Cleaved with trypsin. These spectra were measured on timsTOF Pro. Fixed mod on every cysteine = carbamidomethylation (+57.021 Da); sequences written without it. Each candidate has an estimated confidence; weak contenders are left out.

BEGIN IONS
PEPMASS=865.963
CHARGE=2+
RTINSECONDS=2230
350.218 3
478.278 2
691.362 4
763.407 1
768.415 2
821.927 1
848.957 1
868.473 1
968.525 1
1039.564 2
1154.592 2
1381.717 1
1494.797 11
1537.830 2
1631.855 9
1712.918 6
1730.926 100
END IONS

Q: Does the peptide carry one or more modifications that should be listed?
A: No modification to report.

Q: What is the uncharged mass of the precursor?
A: Evaluating 2 × (m/z − 1.00728) gives 1729.911 Da.

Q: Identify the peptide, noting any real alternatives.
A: VHLGAVDATVHQGLASR (prob. 99%)

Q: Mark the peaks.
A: 768.415 [y7], 968.525 [y9], 1039.564 [y10], 1154.592 [y11], 1381.717 [y14], 691.362 [y14^2], 1494.797 [y15], 1631.855 [y16], 350.218 [b3], 478.278 [b5], 763.407 [b8], 1730.926 [p]